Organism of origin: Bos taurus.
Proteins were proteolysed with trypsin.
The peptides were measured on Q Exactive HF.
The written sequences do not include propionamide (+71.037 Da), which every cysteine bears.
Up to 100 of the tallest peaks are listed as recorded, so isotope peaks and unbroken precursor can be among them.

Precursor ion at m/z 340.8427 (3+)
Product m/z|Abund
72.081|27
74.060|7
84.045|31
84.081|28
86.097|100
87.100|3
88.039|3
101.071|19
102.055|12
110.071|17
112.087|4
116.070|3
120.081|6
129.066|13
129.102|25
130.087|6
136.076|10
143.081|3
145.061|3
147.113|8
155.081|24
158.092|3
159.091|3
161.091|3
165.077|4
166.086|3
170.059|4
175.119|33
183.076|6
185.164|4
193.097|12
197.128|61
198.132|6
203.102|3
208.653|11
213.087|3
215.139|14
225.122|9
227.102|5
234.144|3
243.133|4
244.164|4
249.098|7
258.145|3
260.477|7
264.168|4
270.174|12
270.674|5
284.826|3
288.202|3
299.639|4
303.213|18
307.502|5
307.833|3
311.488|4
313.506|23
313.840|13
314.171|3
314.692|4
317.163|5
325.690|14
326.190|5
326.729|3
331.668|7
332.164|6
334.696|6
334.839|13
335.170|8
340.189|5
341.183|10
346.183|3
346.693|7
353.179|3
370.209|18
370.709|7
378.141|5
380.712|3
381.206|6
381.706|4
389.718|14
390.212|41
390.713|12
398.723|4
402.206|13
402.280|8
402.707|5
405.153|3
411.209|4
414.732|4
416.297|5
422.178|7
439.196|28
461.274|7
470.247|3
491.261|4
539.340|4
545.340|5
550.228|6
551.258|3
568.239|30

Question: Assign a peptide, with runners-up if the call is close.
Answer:
1. QAEM(ox)EIKR - 99%

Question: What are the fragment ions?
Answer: Imm-E-H2O at 84.045, Imm-K-NH3 at 84.081, Imm-L/I at 86.097, Imm-L/I iso1 at 87.100, a1+ at 101.071, Imm-E at 102.055, Imm-R-NH3 at 112.087, y1-NH3+ at 158.092, y1+ at 175.119, b2-NH3+ at 183.076, y3++ at 208.653, y4-H2O++ at 264.168, y2+ at 303.213, y5-CH4SO++ at 314.692, parent-H2O+++ at 334.839, parent-H2O+++ iso1 at 335.170, y5++ at 346.693, y6-H2O++ at 402.206, y6-H2O++ iso1 at 402.707, y6++ at 411.209, y3+ at 416.297, y4+ at 545.340

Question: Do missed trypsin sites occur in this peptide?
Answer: 1 skipped, after K7.

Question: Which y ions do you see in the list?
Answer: y1, y2, y3, y4, y5 and y6.

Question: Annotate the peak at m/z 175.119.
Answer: The ion y1+ gives the peak at m/z 175.119; it corresponds to the last residue (R), charge 1+.